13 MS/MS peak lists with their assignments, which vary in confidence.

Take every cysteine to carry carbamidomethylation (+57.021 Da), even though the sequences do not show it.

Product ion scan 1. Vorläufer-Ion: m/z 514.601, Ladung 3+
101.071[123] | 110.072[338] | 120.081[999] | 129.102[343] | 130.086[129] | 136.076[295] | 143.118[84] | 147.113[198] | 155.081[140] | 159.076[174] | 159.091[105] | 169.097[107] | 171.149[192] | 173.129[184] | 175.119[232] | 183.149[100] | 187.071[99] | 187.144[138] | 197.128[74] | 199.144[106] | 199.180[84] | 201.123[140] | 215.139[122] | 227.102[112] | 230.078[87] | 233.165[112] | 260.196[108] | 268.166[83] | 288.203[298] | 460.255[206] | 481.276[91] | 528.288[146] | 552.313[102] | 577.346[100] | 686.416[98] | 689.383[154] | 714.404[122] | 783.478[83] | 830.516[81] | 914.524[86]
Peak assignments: y1 +K = 147.11 | y1-18 = 129.10 | y1-17 = 130.09 | Imm-F = 120.08 | Imm-Y = 136.08
Hits:
- FPPGYFFDAVRPK picked at isotope +1 (confidence 35%)
- KKIMDCVETAAFK picked at isotope +1 (confidence 5%)
Precursor neutral mass: 1540.781 Da (M+1 peak)

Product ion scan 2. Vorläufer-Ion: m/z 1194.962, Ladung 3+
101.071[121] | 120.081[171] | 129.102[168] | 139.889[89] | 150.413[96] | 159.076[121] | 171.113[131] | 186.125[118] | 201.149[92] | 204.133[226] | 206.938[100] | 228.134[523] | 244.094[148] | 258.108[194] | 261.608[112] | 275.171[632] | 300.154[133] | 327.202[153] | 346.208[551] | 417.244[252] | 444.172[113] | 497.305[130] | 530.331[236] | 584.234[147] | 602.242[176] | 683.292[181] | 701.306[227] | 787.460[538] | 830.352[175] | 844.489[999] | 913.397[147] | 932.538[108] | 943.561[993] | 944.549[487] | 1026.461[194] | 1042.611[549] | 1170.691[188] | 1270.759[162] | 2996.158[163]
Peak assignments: y2 +GK = 204.13 | y3 +A = 275.17 | y4 +A = 346.21 | y5 +A = 417.24 | y6 +L = 530.33 | y9 +GTV = 787.46 | y10 +G = 844.49 | y11 +V = 943.56 | y12 +V = 1042.61 | y13 +Q = 1170.69 | b3 +AGD = 244.09 | b5 +AE = 444.17 | b7 +SA = 602.24 | b8 +V = 701.31 | b9 +E = 830.35 | y1-18 = 129.10 | y2-18 = 186.13 | b7-18 = 584.23 | b8-18 = 683.29 | b10-18 = 913.40 | b11-18 = 1026.46 | a2 = 101.07 | internal SA = 159.08 | internal AV = 171.11 | internal VQ = 228.13 | internal EQ = 258.11 | internal AVE = 300.15 | internal VQV = 327.20
Hits:
- AGDAESAVETIEQLAATDAGEIGIVQVVGGTVLAAAGK picked at isotope +1 (confidence 90%)
Elemental formula: C153H257N41O57 | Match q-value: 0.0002 | Precursor neutral mass: 3581.864 Da (M+1 peak) | Stretches of unproven order: A1-D3, A4-E5, S6-A7, T10-V25, G30-V32, G37-K38

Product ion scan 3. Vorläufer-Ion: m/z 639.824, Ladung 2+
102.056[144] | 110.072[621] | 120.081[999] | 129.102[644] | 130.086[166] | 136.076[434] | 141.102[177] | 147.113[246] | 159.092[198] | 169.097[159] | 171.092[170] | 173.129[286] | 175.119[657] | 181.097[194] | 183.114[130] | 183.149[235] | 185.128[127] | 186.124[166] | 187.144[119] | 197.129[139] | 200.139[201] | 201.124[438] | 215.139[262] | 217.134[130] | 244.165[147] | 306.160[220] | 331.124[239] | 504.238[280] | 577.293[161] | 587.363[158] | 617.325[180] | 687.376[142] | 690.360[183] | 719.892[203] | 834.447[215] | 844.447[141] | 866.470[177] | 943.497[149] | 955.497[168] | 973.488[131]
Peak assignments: y1 +R = 175.12 | y7 = 687.38 | y8 +F = 834.45 | b3 +TND = 331.12 | Imm-F = 120.08
Hits:
- TNDLFAVTSGPR picked at isotope +1 (confidence 35%)
- YPRSPRSMER (confidence 15%)
- TN(deam)DLFAVTSGPR (confidence 5%)
Precursor neutral mass: 1277.633 Da (M+1 peak)

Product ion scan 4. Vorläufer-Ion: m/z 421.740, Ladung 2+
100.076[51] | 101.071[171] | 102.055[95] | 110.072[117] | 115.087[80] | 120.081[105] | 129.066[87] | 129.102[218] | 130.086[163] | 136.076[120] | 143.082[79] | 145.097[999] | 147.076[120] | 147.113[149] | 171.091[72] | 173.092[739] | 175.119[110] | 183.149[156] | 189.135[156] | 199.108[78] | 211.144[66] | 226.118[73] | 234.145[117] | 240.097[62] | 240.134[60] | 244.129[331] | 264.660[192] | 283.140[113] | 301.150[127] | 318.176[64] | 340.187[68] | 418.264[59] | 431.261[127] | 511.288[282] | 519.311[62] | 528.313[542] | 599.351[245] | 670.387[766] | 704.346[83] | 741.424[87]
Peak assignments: y1 +R = 175.12 | y2 +E(me) = 318.18 | y3 +I = 431.26 | y4 +P = 528.31 | y4^2 = 264.66 | y5 +A = 599.35 | y6 +A = 670.39 | y7 +A = 741.42 | b2 +TA = 173.09 | b3 +A = 244.13 | y2-17 = 301.15 | y4-17 = 511.29 | b3-18 = 226.12 | a2 = 145.10 | internal AA-28 = 115.09 | internal AA = 143.08 | internal PI-28 = 183.15 | internal PI = 211.14 | internal AAP = 240.13
Hits:
- TAAAPIE(me)R (confidence 70%)
- TAAAPIER(me) (confidence 20%)
Precursor neutral mass: 841.465 Da

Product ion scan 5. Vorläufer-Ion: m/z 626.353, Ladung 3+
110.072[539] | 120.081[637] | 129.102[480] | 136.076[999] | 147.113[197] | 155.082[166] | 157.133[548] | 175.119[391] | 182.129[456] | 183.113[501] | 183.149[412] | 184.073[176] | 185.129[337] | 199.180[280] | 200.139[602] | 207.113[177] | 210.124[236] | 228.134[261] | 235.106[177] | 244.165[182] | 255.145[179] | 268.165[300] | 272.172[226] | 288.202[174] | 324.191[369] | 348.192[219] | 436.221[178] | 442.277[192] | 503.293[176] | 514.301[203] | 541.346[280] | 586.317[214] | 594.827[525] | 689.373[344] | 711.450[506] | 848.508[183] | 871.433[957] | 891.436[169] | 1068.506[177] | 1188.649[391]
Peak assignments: y1 +R = 175.12 | y2 +P = 272.17 | y4 +GI = 442.28 | y5 +V = 541.35 | y7 +GI = 711.45 | y8 +H = 848.51 | y11 +PEN = 1188.65 | y11^2 = 594.83 | b2 +QV = 228.13 | y2-17 = 255.15 | y11-17^2 = 586.32 | b2-18 = 210.12 | b3-17 = 324.19 | a2 = 200.14 | internal LA-28 = 157.13 | internal LA = 185.13 | internal AY-28 = 207.11 | internal AY = 235.11 | internal GIP = 268.17 | internal LAY = 348.19 | Imm-H = 110.07 | Imm-Y = 136.08
Hits:
- QVLAYLPENHGIVGIPR picked at isotope +1 (confidence 99%)
Elemental formula: C86H138N24O23 | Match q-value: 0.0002 | Precursor neutral mass: 1876.037 Da (M+1 peak) | Stretches of unproven order: Q1-V2, L3-L6, P7-N9, G11-I12, G14-I15

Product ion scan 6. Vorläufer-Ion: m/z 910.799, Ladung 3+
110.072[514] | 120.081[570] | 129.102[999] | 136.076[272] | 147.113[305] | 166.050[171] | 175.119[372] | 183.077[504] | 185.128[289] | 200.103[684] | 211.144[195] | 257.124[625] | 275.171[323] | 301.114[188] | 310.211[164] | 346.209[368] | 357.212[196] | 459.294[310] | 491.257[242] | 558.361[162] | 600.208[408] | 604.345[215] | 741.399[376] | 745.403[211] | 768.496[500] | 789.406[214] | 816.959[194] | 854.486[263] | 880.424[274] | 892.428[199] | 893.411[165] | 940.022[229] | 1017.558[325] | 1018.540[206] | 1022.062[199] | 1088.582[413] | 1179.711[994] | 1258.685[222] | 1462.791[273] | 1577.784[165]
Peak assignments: y1 +K = 147.11 | y3 +GA = 275.17 | y4 +A = 346.21 | y5 +L = 459.29 | y6 +V = 558.36 | y8 +PI = 768.50 | y13 = 1179.71 | y18^2 = 816.96 | y20^2 +FV = 940.02 | b2 +AQ = 200.10 | b3 +G = 257.12 | y1-18 = 129.10 | b2-17 = 183.08 | b6-17 = 600.21 | internal LA = 185.13 | internal PI = 211.14 | internal DNA = 301.11 | internal VPI = 310.21 | Imm-H = 110.07 | Imm-F = 120.08 | Imm-Y = 136.08
Hits:
- AQGMDNAYFVGASTHPGTGVPIVLAGAK picked at isotope +1 (confidence 85%)
Elemental formula: C121H189N33O37S | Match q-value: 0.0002 | Precursor neutral mass: 2729.375 Da (M+1 peak) | Stretches of unproven order: A1-Q2, M4-Y8, F9-V10, G11-H15, P16-V20, P21-I22, G26-A27

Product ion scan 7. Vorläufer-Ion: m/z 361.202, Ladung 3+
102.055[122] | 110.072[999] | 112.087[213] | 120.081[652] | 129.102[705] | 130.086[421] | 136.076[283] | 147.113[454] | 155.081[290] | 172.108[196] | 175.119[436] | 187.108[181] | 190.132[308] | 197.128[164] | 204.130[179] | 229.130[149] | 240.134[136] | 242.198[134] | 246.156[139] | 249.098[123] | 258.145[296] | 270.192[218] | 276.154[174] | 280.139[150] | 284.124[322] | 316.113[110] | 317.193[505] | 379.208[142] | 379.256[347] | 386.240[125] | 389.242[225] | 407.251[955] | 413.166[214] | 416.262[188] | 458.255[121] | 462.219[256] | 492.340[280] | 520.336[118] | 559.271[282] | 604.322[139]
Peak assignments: y2 +GR(me) = 246.16 | y3 +A = 317.19 | y4 +V = 416.26 | y6 +GM = 604.32 | b3 +LQH = 379.21 | y1-17 = 172.11 | y2-17 = 229.13 | Imm-H = 110.07
Hits:
- LQHVGMVAGR(me) (confidence 80%)
Precursor neutral mass: 1080.584 Da

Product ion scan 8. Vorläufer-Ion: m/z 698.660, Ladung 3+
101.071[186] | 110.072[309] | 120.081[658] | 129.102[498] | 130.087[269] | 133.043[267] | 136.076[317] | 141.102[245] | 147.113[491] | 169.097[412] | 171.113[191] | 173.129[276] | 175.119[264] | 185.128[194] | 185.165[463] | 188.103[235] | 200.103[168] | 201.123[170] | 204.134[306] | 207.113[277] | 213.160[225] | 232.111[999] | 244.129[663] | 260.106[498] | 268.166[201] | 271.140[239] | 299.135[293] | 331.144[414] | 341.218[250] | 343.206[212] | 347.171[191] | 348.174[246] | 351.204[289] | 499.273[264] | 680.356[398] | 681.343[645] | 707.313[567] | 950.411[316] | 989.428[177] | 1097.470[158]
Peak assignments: y1 +K = 147.11 | y8 = 989.43 | b2 +CV = 260.11 | b3 +A = 331.14 | y1-18 = 129.10 | y1-17 = 130.09 | a1 = 133.04 | a2 = 232.11 | internal PAV = 268.17 | Imm-H = 110.07 | Imm-Y = 136.08
Hits:
- CVAYPAVETIHEDSICTK picked at isotope +1 (confidence 60%)
Precursor neutral mass: 2092.958 Da (M+1 peak)

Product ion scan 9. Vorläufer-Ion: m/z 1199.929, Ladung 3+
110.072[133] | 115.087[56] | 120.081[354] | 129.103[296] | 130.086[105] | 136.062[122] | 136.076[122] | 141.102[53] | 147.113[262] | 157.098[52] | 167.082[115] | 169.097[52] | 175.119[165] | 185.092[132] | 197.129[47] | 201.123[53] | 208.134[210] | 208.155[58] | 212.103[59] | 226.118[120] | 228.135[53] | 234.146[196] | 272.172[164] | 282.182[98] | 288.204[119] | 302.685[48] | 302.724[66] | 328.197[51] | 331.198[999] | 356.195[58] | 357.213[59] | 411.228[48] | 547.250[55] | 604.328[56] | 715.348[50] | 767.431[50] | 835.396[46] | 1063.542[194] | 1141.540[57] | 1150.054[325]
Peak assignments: y1 +K = 147.11 | y2 +S = 234.15 | y3 +P = 331.20 | y6 +SSV = 604.33 | y10 = 1063.54 | b3 +KDL = 357.21 | b7 = 767.43 | y1-18 = 129.10 | y1-17 = 130.09 | y3-18^2 = 157.10 | b2-18 = 226.12 | internal PA-28 = 141.10 | internal PS-18 = 167.08 | internal PA = 169.10 | internal PS = 185.09 | internal VP = 197.13 | internal LPA = 282.18 | internal PFSQS = 547.25 | Imm-F = 120.08
Hits:
- KDLPALETDLGSGAIDSSALIS(ph)PTTPFSQSSVPSK picked at isotope +1 (confidence 25%)
- KDLPALETDLGSGAIDSSALISPTT(ph)PFSQSSVPSK picked at isotope +1 (confidence 20%)
- KDLPALETDLGSGAIDSSALISPT(ph)TPFSQSSVPSK picked at isotope +1 (confidence 5%)
Precursor neutral mass: 3596.765 Da (M+1 peak)

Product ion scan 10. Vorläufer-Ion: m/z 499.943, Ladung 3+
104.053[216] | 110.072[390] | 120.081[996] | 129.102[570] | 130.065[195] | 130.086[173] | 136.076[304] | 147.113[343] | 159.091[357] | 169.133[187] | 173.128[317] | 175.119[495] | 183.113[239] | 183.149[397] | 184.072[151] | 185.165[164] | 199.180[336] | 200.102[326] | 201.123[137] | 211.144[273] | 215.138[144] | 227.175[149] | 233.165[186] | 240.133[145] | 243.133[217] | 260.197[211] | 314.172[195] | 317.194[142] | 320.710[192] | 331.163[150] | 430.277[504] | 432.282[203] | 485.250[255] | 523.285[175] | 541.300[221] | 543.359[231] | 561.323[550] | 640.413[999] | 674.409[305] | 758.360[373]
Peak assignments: no assignments
Hits: no peptide assigned
Precursor neutral mass: 1496.807 Da

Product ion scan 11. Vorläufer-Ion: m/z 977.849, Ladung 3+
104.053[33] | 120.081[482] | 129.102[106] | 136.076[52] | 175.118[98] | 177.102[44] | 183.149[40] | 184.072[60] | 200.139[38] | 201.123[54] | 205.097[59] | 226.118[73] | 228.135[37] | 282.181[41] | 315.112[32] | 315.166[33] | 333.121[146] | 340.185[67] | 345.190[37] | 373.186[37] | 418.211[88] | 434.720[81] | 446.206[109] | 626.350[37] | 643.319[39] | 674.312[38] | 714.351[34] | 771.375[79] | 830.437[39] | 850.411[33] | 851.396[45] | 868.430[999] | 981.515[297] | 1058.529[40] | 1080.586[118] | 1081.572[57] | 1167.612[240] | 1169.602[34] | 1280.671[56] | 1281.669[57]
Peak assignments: y1 +R = 175.12 | y5 = 643.32 | y6 +A = 714.35 | y7 +G = 771.38 | y8 +P = 868.43 | y8^2 = 434.72 | y9 +L = 981.52 | y10 +V = 1080.59 | y11 +S = 1167.61 | b3 +MSN = 333.12 | b4 +I = 446.21 | b6 +LD = 674.31 | y8-18 = 850.41 | y8-17 = 851.40 | b3-18 = 315.11 | a4 = 418.21 | internal FG-28 = 177.10 | internal NI-28 = 200.14 | internal IS = 201.12 | internal FG = 205.10 | internal PGA = 226.12 | internal NI = 228.14 | internal SNI = 315.17 | internal PLE = 340.19 | internal PGAF = 373.19 | Imm-M = 104.05 | Imm-F = 120.08 | Imm-Y = 136.08
Hits:
- MSNILDKPLESAFGFISVLPGAFSAYR picked at isotope +1 (confidence 90%)
Elemental formula: C136H208N32O38S | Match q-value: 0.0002 | Precursor neutral mass: 2930.525 Da (M+1 peak) | Stretches of unproven order: M1-N3, L5-D6, K7-I16, F23-Y26

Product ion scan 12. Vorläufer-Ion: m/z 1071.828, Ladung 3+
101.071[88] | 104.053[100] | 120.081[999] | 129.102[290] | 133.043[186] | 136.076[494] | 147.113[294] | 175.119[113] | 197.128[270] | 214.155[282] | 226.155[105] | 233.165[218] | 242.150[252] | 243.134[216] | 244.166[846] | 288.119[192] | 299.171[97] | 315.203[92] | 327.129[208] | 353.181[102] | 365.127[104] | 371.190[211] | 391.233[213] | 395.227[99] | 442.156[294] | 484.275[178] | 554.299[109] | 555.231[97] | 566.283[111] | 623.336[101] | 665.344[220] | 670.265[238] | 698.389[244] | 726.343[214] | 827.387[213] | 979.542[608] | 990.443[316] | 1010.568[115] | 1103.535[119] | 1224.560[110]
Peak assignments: y1 +K = 147.11 | y2 +P = 244.17 | y3 +F = 391.23 | y4 +Y = 554.30 | y6 +GD = 726.34 | y7 +T = 827.39 | y8 +Y = 990.44 | y9 +L = 1103.54 | b2 +QI = 242.15 | b3 +E = 371.19 | b4 +L = 484.28 | b11 = 1224.56 | y1-18 = 129.10 | y2-18 = 226.16 | b3-18 = 353.18 | a1 = 101.07 | a2 = 214.16 | internal IE = 243.13 | internal PND = 327.13 | internal GCF = 365.13 | internal PNDD = 442.16 | internal PNDDID = 670.27 | Imm-M = 104.05 | Imm-F = 120.08 | Imm-C(cam) = 133.04 | Imm-Y = 136.08
Hits:
- QIELPNDDIDAMGCFLEFLYTGDYFPK picked at isotope +2 (confidence 85%)
Elemental formula: C147H211N31O46S2 | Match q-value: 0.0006 | Precursor neutral mass: 3212.462 Da (M+2 peak) | Stretches of unproven order: Q1-I2, P5-A11, M12-F18, G22-D23

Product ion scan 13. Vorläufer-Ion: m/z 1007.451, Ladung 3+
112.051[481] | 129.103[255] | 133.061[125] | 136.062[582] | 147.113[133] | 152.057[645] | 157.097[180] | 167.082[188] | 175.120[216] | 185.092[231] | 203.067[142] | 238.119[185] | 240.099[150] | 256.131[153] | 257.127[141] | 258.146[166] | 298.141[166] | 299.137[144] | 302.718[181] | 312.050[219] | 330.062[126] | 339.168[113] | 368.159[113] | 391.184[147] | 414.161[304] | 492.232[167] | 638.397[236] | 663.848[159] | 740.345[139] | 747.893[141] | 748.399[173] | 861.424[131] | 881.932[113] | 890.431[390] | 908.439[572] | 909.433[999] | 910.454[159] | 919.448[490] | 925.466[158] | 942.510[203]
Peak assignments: y1 +K = 147.11 | y9 = 919.45 | y18^2 = 890.43 | b2 +DS = 203.07 | y1-18 = 129.10 | y2-17 = 258.15 | y18-17^2 = 881.93 | b3-18 = 298.14
Hits:
- DSLPSNDSVSGT(ph)PGPSSGHQLPSSSSQAQK picked at isotope +1 (confidence 20%)
- DSLPSNDS(ph)VSGTPGPSSGHQLPSSSSQAQK picked at isotope +1 (confidence 15%)
- DSLPSNDSVS(ph)GTPGPSSGHQLPSSSSQAQK picked at isotope +1 (confidence 10%)
- DSLPS(ph)NDSVSGTPGPSSGHQLPSSSSQAQK picked at isotope +1 (confidence 10%)
Precursor neutral mass: 3019.331 Da (M+1 peak)

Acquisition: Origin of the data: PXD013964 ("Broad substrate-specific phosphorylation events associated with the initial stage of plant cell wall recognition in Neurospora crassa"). The specimen is from Neurospora crassa. Digestion enzyme: trypsin. The experiment used Q Exactive as its mass spectrometer.